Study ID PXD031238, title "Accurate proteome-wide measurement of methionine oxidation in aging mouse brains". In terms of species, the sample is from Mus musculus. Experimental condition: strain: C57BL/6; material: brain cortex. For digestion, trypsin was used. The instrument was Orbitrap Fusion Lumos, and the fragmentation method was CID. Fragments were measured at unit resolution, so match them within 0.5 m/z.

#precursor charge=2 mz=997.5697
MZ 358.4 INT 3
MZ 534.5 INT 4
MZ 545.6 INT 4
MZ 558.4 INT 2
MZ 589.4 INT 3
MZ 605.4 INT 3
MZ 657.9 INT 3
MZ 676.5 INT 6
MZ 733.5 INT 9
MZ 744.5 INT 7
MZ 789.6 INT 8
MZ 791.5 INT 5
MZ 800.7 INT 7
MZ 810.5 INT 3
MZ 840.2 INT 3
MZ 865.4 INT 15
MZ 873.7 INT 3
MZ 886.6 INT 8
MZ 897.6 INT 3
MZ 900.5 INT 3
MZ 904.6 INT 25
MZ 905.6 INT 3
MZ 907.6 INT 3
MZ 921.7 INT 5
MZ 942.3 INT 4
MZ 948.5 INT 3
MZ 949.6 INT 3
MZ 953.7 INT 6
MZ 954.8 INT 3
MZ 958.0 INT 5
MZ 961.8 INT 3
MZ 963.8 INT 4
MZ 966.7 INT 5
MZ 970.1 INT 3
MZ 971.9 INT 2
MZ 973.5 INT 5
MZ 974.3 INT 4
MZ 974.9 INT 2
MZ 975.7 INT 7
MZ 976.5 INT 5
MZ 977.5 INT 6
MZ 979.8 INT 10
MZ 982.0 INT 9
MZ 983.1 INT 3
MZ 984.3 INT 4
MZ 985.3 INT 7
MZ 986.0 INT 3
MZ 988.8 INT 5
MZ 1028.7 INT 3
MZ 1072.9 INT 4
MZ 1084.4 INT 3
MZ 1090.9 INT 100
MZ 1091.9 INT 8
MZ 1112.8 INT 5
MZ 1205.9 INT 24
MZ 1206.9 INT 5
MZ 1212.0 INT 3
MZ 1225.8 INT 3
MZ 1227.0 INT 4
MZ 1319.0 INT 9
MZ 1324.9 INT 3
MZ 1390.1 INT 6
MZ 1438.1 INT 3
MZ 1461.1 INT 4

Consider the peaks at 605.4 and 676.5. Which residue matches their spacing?
A gap of 71.1 fits alanine (A), residue mass 71.0.

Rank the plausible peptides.
LSDFAAALDPPLLIAKPNK [99%]

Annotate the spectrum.
358.4: y3
534.5: b5
605.4: b6
676.5: b7
789.6: b8
840.2: y16^2+
886.6: b9-H2O
897.6: y17^2+
904.6: b9
905.6: b9 isotope
988.8: p-H2O^2+
1090.9: y10
1091.9: y10 isotope
1205.9: y11
1206.9: y11 isotope
1319.0: y12
1324.9: b13
1390.1: y13
1461.1: y14

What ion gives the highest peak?
m/z 1090.9 corresponds to y10, i.e. the last 10 residues (PPLLIAKPNK), charge 1+.

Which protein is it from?
Sodium channel protein type 3 subunit alpha (Scn3a, A2ASI5), residues 1765 to 1783 (not unique: other genes encoding it, 2).

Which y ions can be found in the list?
y3, y10, y11, y12, y13, y14, y16 and y17.

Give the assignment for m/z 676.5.
The ion b7 accounts for m/z 676.5: the first 7 residues (LSDFAAA), charge 1+.